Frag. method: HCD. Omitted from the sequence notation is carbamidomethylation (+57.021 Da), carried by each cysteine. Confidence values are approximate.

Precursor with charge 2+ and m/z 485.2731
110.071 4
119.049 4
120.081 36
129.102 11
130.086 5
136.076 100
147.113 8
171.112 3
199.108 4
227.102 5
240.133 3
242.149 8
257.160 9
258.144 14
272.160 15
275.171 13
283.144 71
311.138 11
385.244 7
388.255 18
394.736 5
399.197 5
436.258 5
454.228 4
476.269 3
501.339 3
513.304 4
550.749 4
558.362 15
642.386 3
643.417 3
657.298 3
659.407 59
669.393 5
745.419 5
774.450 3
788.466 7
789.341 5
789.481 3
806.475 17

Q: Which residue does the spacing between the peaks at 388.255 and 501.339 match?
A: The observed gap, 113.084, agrees with the residue mass of leucine or isoleucine (L/I), 113.084.

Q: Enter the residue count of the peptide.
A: Its length is 8 residues.

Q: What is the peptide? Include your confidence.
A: {"YFTGILQK": "confident"}

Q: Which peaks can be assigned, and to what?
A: 136.08 imm. Y, 283.14 a2, 659.41 y6, 120.08 imm. F, 388.26 y3, 806.48 y7, 558.36 y5, 272.16 internal TGI, 258.14 y2-NH3, 275.17 y2, 129.10 y1-H2O, 311.14 b2, 257.16 y2-H2O, 242.15 internal LQ, 147.11 y1, 385.24 internal TGIL, 788.47 y7-H2O, 130.09 y1-NH3, 394.74 y7-H2O 2+, 501.34 y4, 476.27 p-H2O 2+, 171.11 internal GI, 642.39 y6-NH3